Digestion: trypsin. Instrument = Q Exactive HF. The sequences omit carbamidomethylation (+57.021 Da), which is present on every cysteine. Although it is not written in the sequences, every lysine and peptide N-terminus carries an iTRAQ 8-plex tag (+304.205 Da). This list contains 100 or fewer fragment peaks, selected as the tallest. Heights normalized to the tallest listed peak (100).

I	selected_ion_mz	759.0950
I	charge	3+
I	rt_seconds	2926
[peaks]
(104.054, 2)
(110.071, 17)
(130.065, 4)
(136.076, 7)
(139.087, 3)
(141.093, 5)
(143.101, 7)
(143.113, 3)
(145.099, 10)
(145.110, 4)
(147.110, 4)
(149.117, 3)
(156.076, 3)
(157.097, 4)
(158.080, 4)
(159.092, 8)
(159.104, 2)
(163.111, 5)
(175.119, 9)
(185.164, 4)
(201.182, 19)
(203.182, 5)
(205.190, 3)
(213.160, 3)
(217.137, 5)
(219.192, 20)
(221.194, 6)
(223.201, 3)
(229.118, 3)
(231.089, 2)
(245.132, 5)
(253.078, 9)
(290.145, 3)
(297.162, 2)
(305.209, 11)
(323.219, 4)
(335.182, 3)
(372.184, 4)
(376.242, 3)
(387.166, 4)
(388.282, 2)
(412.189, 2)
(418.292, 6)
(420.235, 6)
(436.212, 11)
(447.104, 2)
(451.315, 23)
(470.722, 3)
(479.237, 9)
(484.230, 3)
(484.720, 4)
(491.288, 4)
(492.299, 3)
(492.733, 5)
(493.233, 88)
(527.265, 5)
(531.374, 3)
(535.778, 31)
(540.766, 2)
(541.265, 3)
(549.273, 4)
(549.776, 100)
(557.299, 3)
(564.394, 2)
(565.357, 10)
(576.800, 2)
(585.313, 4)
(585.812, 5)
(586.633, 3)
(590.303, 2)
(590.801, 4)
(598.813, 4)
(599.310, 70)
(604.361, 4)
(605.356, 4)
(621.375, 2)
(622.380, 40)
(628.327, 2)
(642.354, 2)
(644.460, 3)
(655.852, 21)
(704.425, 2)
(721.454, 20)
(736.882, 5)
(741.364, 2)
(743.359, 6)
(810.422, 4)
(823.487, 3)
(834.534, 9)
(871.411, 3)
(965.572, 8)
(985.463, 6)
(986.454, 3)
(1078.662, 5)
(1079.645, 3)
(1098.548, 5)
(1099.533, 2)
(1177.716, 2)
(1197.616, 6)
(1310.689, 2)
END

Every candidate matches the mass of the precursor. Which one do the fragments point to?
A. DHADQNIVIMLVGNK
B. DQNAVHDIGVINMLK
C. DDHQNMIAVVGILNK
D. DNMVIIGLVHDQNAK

Candidate A.

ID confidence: 0.99
Peak assignments: y1 +K (451.315), y2 +N (565.357), y3 +G (622.380), y4 +V (721.454), y5 +L (834.534), y6 +M (965.572), y7 +I (1078.662), y8 +V (1177.716), b1 +D (420.235), b2 +H (557.299), b3 +A (628.327), b4 +D (743.359), b4^2 (372.184), b5 +Q (871.411), b5^2 (436.212), b6 +N (985.463), b6^2 (493.233), b7 +I (1098.548), b7^2 (549.776), b8 +V (1197.616), b8^2 (599.310), b9 +I (1310.689), b9^2 (655.852), y3-17 (605.356), y4-17 (704.425), b6-18^2 (484.230), b6-17^2 (484.720), b7-18^2 (540.766), b7-17^2 (541.265), b8-18^2 (590.303), b8-17^2 (590.801), internal VG (157.097), internal IV-28 (185.164), internal IV (213.160), internal IM-28 (217.137), internal IM (245.132), immonium M (104.054), immonium H (110.071)